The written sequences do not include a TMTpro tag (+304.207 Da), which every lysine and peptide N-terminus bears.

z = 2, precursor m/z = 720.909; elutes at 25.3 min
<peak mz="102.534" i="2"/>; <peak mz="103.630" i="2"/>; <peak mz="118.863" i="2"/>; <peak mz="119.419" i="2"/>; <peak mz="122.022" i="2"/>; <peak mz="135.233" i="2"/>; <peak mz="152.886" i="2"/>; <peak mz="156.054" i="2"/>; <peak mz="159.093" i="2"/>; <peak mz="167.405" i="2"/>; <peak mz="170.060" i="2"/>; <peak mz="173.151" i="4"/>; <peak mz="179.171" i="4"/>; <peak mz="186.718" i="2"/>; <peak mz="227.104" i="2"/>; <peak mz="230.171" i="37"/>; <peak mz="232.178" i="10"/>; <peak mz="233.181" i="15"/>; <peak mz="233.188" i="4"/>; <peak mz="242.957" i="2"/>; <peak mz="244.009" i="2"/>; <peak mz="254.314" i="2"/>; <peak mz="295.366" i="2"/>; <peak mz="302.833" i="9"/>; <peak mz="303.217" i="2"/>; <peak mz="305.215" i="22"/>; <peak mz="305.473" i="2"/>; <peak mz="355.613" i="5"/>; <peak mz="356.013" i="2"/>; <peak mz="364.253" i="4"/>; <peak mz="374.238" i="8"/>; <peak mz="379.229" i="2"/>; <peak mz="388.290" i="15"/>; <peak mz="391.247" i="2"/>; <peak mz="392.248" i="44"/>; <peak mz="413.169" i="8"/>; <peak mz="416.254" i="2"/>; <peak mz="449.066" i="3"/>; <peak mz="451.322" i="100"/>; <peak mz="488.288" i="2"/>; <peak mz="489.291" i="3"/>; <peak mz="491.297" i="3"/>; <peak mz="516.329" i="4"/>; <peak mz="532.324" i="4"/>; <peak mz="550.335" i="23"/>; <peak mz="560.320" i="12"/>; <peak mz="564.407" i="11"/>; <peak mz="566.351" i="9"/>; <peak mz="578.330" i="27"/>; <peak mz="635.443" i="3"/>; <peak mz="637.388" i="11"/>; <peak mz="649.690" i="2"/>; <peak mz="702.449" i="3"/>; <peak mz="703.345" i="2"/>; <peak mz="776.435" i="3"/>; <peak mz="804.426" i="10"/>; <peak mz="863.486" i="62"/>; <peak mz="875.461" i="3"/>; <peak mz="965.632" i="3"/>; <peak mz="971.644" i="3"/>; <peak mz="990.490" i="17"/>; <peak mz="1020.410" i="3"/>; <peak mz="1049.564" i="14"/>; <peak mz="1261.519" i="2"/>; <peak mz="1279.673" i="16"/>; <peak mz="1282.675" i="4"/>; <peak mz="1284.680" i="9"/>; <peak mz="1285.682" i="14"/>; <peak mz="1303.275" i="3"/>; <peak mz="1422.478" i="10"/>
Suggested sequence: SWPEADK (highly likely, 95%)
PTMs: only the fixed ones
Calculated mass: 1439.7906 Da
Bonds covered: 5 of 6
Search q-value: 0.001
Observed mass: 1439.803 Da
Stretches of unproven order: P3-E4
Peak annotations: 451.322 -> y1, 566.351 -> y2, 637.388 -> y3, 863.486 -> y5, 1049.564 -> y6, 392.248 -> b1, 578.330 -> b2, 804.426 -> b4, 875.461 -> b5, 990.490 -> b6, 560.320 -> b2-H2O, 364.253 -> a1, 550.335 -> a2, 776.435 -> a4, 227.104 -> internal PE, 413.169 -> internal PEAD, 159.093 -> imm(W), 305.215 -> tag ion

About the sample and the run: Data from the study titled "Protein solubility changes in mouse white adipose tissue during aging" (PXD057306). Species of origin: Mus musculus. The sample: run type: fraction series; material: white adipose tissue; fraction: basic pH reverse phase fraction 26. The protease here was trypsin. Instrument = Q Exactive HF; fragmentation = HCD.